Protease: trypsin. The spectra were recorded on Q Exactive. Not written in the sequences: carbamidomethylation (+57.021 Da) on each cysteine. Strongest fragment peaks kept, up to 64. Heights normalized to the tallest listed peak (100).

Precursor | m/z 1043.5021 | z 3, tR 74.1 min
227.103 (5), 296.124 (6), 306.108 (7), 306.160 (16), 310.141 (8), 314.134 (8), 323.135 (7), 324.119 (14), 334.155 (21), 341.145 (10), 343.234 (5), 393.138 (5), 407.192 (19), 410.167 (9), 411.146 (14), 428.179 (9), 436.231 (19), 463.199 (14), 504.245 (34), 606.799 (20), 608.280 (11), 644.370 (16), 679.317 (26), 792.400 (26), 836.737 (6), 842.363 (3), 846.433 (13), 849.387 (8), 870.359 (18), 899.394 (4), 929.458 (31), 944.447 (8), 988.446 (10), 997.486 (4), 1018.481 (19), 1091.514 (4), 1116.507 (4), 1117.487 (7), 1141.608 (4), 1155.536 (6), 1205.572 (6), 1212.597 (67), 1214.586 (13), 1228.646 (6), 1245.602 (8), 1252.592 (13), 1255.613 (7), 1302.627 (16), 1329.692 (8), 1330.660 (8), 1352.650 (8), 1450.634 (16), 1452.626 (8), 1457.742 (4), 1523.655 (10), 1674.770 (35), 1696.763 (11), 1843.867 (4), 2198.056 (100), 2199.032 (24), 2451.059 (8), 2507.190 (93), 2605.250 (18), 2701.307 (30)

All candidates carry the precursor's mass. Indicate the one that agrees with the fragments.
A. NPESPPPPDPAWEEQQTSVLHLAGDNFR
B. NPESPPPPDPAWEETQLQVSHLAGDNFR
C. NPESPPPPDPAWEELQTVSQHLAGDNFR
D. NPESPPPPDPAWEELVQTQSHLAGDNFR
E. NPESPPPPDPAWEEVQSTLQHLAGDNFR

Final answer: A, NPESPPPPDPAWEEQQTSVLHLAGDNFR.

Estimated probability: 90%
Peak identities: 227.10 = internal-PE, 296.12 = y5-NH3(2+), 310.14 = internal-PPD, 314.13 = internal-PES, 323.14 = b3-H2O, 324.12 = b3-NH3, 341.15 = b3, 407.19 = internal-PPPD, 410.17 = b4-H2O, 411.15 = b4-NH3, 428.18 = b4, 436.23 = y3, 504.25 = internal-PPPPD, 608.28 = y5, 679.32 = y6, 792.40 = y7, 929.46 = y8, 1141.61 = y10, 1205.57 = y21(2+), 1228.65 = y11, 1245.60 = y22-NH3(2+), 1252.59 = b23-NH3(2+), 1302.63 = y23(2+), 1329.69 = y12, 1457.74 = y13, 1843.87 = y16, 2198.06 = y19, 2507.19 = y22, 2701.31 = y24